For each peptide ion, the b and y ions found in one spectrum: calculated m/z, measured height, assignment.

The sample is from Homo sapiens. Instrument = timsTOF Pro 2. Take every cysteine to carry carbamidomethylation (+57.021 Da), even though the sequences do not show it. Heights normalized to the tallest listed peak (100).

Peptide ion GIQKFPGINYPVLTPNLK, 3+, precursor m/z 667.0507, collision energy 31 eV
299.171 46 b3
374.240 14 y3
441.276 10 y8²⁺
471.293 100 y4
559.803 26 b10²⁺
572.340 44 y5
574.335 61 b5
685.424 12 y6
728.409 21 b7
784.493 10 y7
841.493 10 b8
881.545 45 y8
955.536 45 b9
1044.609 43 y9
1158.652 10 y10

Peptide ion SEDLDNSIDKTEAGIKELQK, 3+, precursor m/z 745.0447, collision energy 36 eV
332.109 100 b3
388.255 10 y3
443.771 31 y8²⁺
622.864 44 y11²⁺
645.393 8 y5
674.263 8 b6
680.378 43 y12²⁺
780.436 19 y14²⁺
815.499 17 y7
837.457 28 y15²⁺
894.971 47 y16²⁺
1009.026 19 y18²⁺

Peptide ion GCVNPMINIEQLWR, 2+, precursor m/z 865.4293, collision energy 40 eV
218.059 44 b2
317.128 72 b3
361.198 61 y2
431.171 98 b4
474.282 91 y3
528.224 37 b5
602.341 61 y4
659.264 21 b6
731.383 67 y5
772.348 77 b7
844.468 18 y6
886.391 40 b8
958.510 21 y7
999.475 18 b9
1071.595 21 y8
1202.635 65 y9
1299.688 100 y10
1369.660 19 b12
1413.731 19 y11
1512.799 42 y12

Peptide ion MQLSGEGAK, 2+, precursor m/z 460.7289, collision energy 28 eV
218.150 15 y2
260.106 8 b2
275.171 21 y3
404.214 14 y4
460.222 27 b4
461.235 42 y5
548.267 67 y6
661.352 100 y7
789.410 23 y8

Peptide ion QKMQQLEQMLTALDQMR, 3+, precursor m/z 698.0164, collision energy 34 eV
306.159 26 y2
434.218 27 y3
443.726 14 b7²⁺
474.253 16 y8²⁺
507.755 100 b8²⁺
516.260 27 b4
549.245 32 y4
644.318 18 b5
662.329 15 y5
680.342 33 b11²⁺
724.865 25 y12²⁺
733.366 49 y6
757.403 44 b6
834.414 61 y7
886.445 28 b7
947.498 42 y8
1078.538 19 y9
1145.544 29 b9
1206.597 34 y10
1335.640 18 y11

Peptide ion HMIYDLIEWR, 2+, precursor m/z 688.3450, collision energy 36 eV
269.107 65 b2
361.198 91 y2
382.191 81 b3
490.241 27 y3
603.325 22 y4
716.409 100 y5
773.365 14 b6
831.436 13 y6
994.499 13 y7
1107.583 34 y8
1238.624 28 y9

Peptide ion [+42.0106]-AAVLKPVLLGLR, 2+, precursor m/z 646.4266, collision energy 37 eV
284.160 71 b3
397.245 25 b4
458.309 6 y4
571.393 27 y5
622.392 30 b6
670.461 27 y6
721.461 12 b7
767.514 100 y7
895.609 26 y8
1008.693 14 y9
1107.761 32 y10
1117.734 11 b11
1178.798 5 y11